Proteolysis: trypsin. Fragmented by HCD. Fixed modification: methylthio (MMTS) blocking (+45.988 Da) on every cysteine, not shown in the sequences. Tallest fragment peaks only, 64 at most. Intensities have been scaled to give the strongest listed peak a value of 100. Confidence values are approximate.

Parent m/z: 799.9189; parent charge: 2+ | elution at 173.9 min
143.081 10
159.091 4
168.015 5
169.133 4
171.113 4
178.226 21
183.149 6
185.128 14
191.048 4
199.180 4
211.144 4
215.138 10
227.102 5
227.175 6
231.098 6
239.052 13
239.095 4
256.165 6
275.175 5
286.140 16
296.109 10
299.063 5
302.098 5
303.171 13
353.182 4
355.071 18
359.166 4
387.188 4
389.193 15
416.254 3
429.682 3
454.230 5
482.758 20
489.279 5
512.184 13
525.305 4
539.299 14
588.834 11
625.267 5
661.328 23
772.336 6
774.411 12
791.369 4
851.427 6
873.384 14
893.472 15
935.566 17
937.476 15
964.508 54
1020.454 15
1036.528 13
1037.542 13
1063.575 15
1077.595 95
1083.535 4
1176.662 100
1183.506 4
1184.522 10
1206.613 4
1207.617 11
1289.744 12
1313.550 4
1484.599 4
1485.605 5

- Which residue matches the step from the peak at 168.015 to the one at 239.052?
  Observed difference: 71.037. Matching residue: alanine (A). Residue mass: 71.037.

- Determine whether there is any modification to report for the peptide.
  Negative.

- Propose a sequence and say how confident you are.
  LIEALSHEAIVLAAC
Chance of being right: 0.99

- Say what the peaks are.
  143.08 AA internal, 168.02 y1, 185.13 AL internal, 199.18 a2, 227.18 b2, 239.05 y2, 256.17 LAA internal, 482.76 b9(2+), 539.30 b10(2+), 588.83 b11(2+), 893.47 b8, 964.51 b9, 1077.60 b10, 1176.66 b11, 1289.74 b12

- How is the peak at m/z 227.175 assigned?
  m/z 227.175 represents b2, namely the first 2 residues (LI), charge 1+.